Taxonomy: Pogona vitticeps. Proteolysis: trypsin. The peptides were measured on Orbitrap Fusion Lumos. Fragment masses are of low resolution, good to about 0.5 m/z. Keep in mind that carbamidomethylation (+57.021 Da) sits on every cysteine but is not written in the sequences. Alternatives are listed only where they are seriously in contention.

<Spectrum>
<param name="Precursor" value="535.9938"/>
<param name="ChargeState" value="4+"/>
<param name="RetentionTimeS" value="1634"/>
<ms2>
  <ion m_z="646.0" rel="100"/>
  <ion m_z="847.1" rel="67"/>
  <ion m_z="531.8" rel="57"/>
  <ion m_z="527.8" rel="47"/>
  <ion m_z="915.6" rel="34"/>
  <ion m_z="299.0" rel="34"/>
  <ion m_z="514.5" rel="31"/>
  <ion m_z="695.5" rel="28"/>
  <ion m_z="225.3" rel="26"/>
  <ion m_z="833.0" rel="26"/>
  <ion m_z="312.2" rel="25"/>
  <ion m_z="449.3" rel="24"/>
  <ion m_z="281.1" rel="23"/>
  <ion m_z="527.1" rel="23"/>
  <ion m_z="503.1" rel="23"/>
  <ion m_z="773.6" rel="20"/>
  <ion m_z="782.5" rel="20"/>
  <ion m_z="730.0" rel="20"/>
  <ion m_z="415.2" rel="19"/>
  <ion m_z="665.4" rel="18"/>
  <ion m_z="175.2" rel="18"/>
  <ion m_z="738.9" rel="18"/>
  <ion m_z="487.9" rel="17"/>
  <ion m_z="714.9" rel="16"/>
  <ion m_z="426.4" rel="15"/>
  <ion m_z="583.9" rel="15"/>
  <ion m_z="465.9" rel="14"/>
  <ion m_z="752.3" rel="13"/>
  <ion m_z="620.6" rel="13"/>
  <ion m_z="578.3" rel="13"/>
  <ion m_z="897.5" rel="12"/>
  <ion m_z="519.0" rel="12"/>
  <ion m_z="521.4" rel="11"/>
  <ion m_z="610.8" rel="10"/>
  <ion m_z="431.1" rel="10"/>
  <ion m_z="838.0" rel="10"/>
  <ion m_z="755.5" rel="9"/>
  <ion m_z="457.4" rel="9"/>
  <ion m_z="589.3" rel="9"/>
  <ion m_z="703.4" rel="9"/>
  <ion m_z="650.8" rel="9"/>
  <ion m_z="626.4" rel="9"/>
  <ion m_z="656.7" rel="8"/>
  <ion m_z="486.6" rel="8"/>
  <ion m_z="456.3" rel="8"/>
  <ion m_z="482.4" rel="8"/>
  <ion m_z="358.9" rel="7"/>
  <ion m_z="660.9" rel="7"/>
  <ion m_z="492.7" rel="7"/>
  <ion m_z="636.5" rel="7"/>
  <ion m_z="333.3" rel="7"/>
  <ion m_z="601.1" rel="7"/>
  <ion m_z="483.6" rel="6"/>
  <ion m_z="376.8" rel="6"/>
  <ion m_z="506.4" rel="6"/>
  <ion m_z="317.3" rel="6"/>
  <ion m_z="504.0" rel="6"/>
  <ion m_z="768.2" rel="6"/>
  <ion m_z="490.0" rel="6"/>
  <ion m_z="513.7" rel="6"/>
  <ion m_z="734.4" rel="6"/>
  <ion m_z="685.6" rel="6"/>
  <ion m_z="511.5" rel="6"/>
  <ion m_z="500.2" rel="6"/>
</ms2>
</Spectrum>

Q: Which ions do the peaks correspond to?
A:
y_1	175.2
y_2	312.2
y_3	449.3
y_3++	225.3
y_4	578.3
y_5	665.4
y_5++	333.3
y_6	752.3
y_6++	376.8
y_7++	426.4
y_17+++	685.6
b_11++	646.0
b_12++	695.5
b_13++	738.9
b_15++	847.1
b_16++	915.6
y_6-H2O	734.4
b_4-NH3	456.3
b_13-H2O++	730.0
b_15-H2O++	838.0
b_14++ or y_13-H2O++	782.5
precursor-H2O++++	531.8

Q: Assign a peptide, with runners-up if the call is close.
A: SCQPSRRSESDVSSEHHR - confident

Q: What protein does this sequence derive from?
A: Serine/threonine-protein kinase BRSK1 (BRSK1, A0A6J0TJ53), residues 672 to 689.

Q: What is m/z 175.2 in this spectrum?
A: At m/z 175.2 the ion is y_1, which denotes the last residue (R), charge 1+.

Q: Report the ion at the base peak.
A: m/z 646.0 is due to b_11++, that is, the first 11 residues (SCQPSRRSESD), charge 2+.

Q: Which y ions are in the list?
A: y1, y2, y3, y4, y5, y6, y7 and y17.